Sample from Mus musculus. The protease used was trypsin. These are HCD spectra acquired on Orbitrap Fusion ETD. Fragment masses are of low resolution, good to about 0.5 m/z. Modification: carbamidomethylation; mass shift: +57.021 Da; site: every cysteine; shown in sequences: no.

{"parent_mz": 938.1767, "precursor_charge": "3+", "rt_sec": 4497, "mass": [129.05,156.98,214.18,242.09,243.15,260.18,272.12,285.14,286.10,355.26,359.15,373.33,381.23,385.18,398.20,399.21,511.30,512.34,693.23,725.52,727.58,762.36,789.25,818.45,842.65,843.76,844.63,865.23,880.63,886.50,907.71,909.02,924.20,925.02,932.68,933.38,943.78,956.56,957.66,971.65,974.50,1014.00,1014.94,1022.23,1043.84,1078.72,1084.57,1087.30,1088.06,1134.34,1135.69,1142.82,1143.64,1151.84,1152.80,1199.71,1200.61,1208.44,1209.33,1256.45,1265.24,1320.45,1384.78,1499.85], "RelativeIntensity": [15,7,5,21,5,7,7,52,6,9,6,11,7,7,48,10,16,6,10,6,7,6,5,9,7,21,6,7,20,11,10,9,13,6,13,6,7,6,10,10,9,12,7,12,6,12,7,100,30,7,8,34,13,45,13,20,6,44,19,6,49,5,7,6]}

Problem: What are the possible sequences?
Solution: [Carbamyl]-LQLLEPFDKWDGKDLEDLQILIK
Conf.: good, 90%

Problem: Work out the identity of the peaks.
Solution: 129.05 (a(1) or y(1)-H2O), 156.98 (b(1)), 242.09 (y(2)-H2O), 260.18 (y(2)), 285.14 (b(2)), 355.26 (y(3)-H2O), 373.33 (y(3)), 381.23 (b(3)-NH3), 398.20 (b(3)), 399.21 (b(3) isotope), 511.30 (b(4)), 512.34 (b(4) isotope), 693.23 (y(12)++), 727.58 (y(6)), 842.65 (y(7)), 843.76 (y(14)++ or y(21)+++), 886.50 (y(22)+++), 907.71 (y(15)++), 971.65 (y(8)), 1084.57 (y(9)), 1087.30 (y(18)++), 1142.82 (y(19)-H2O++), 1151.84 (y(19)++), 1199.71 (y(10)), 1200.61 (y(10) isotope), 1208.44 (y(20)++), 1384.78 (y(12)), 1499.85 (y(13))

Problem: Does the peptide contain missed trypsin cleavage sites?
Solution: Total missed: 2 (after K9 and K13).